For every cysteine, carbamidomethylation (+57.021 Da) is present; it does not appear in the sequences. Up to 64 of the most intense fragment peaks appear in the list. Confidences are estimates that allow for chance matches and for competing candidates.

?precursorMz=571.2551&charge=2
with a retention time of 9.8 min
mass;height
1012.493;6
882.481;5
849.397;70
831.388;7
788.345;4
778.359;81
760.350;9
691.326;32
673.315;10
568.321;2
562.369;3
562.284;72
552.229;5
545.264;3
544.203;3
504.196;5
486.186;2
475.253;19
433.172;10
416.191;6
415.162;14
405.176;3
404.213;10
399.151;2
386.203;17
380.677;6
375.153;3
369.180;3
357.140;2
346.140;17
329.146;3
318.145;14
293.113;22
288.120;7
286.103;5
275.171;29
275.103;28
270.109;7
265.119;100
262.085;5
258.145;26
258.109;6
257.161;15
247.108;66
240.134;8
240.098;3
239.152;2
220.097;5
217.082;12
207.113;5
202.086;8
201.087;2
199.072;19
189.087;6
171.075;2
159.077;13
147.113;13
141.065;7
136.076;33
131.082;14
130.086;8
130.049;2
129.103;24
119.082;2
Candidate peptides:
1. EYASESAEQK | near certain
Mods: none
Formula: C47H72N12O21
Error: +1.9 ppm
Stretches of unproven order: E1-Y2
Matched peaks:
mz,ion
129.103,y1-H2O
130.086,y1-NH3
131.082,int(AS-CO)
136.076,Imm-Y
141.065,int(AS-H2O)
147.113,y1
159.077,int(AS)
189.087,int(SE-CO)
199.072,int(SE-H2O)
201.087,int(AE)
217.082,int(SE)
240.098,int(EQ-H2O)
257.161,y2-H2O
258.109,int(EQ)
258.145,y2-NH3
265.119,a2
270.109,int(ASE-H2O)
275.103,b2-H2O
275.171,y2
288.120,int(ASE)
293.113,b2
329.146,int(AEQ)
346.140,b3-H2O
375.153,int(ASES)
380.677,y7-H2O^2+
386.203,y3-H2O
404.213,y3
433.172,b4-H2O
475.253,y4
562.284,y5
673.315,y6-H2O
691.326,y6
760.350,y7-H2O
778.359,y7
831.388,y8-H2O
849.397,y8

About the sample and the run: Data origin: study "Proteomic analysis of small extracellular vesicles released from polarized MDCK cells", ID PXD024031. The sample is from Canis lupus familiaris. Recorded for this sample: strain: MDCK; material: small extracellular vesicles (100,000 g pellet) from conditioned medium; medium: culture medium without fetal bovine serum. Cleaved with trypsin. Instrument for these spectra: Q Exactive.